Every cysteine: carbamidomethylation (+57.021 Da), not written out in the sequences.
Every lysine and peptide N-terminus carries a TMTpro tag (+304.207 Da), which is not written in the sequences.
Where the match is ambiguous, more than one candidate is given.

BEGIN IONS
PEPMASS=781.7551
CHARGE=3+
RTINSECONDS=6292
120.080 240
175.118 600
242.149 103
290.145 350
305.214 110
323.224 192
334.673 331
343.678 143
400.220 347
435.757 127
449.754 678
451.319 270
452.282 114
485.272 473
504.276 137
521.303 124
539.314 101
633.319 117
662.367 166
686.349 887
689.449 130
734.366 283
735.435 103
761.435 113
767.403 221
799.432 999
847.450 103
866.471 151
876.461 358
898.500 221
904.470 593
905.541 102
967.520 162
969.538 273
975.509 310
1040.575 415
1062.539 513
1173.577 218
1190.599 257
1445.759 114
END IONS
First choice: FSM(ox)LVAAIQSAGLTETLN(deam)R [firm]
Modifications: oxidation on M3 and deamidation on N18; Elemental formula: C96[13C]7H172N24[15N]2O33S; Theoretical neutral mass: 2342.2476 Da; Intensity explained: 69%; Bond coverage: 17 of 18; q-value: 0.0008; Protein match: Transforming growth factor-beta-induced protein ig-h3 (TGFBI, Q15582); Location: 515-533; Species: Homo sapiens; Neutral mass: 2342.243 Da; Residues the ladder does not order: T16-L17
Interpreted peaks:
  799.432 b4
  686.349 b3
  175.118 y1
  904.470 y8
  1062.539 y10
  1040.575 b7
  290.145 y2
  400.220 int(AIQS)
  975.509 y9
  734.366 y6
  969.538 b6
  1190.599 y11
  120.080 F immonium
  898.500 b5
  1173.577 y11-NH3
  504.276 y4
  521.303 b2-H2O
  633.319 y5
  1445.759 y14
  452.282 b1
  305.214 cleaved tag
  735.435 b4-CH4SO
  242.149 int(IQ)
  847.450 y7
  905.541 b6-CH4SO
  539.314 b2

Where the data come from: The sample comes from Homo sapiens. Digested with trypsin. The peptide ions were fragmented by HCD; the mass spectrometer was Orbitrap Exploris 480.